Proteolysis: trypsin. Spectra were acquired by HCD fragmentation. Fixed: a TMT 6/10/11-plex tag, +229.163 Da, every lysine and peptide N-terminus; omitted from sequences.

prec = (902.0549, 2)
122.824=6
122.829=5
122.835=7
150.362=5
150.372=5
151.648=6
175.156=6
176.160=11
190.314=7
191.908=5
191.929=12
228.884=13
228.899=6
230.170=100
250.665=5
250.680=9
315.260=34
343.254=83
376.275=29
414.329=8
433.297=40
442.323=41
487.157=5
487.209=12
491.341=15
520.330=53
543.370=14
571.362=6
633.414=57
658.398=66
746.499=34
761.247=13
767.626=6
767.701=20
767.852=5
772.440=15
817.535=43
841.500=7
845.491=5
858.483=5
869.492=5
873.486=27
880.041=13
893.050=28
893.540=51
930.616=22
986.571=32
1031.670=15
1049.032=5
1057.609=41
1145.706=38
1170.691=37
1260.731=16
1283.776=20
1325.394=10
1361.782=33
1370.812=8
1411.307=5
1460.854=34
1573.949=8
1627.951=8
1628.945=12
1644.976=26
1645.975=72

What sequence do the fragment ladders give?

Neutral precursor mass: 1802.095 Da, from m/z 902.0549 at charge 2+.

The y series is read from the C-terminus and starts from water plus a proton (19.018):
y1 376.275: +357.257 = K(+229.16)
y2 433.297: +57.022 = G
y3 520.330: +87.033 = S
y4 633.414: +113.084 = L/I
y5 746.499: +113.085 = L/I
y6 817.535: +71.036 = A
y7 930.616: +113.081 = L/I
y8 1031.670: +101.054 = T
y9 1145.706: +114.036 = N
y10 1260.731: +115.025 = D
y11 1361.782: +101.051 = T
y12 1460.854: +99.072 = V
Between the last y ion and the whole peptide (MH+): 342.25 = L/I with the terminal +229.16

Here is the b series, read from the N-terminus and starting from a proton (1.007):
b1 343.254: +342.247 = L/I with the terminal +229.16
b2 442.323: +99.069 = V
b3 543.370: +101.047 = T
b4 658.398: +115.028 = D
b5 772.440: +114.042 = N
b6 873.486: +101.046 = T
b7 986.571: +113.085 = L/I
b8 1057.609: +71.038 = A
b9 1170.691: +113.082 = L/I
b10 1283.776: +113.085 = L/I
b11 1370.812: +87.036 = S
Going from the last b ion to the whole peptide (MH+ minus water): 414.28 = a gap, perhaps G + K(+229.16)

Peptide match IVTDNTLAILSGK; calc. mass 1802.092 Da. The steps do not tell L from I, so the letters chosen there are not shown by the ladders.

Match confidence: near certain, 99%
Peak labels: whole tag 230.170 | a1 315.260 | b1 343.254 | y1 376.275 | a2 414.329 | y2 433.297 | b2 442.323 | y3 520.330 | b3 543.370 | y4 633.414 | b4 658.398 | y5 746.499 | b5 772.440 | y6 817.535 | a6 845.491 | b6 873.486 | prec-H2O 2+ 893.050 | prec-NH3 2+ 893.540 | y7 930.616 | b7 986.571 | y8 1031.670 | b8 1057.609 | y9 1145.706 | b9 1170.691 | y10 1260.731 | b10 1283.776 | y11 1361.782 | b11 1370.812 | y12 1460.854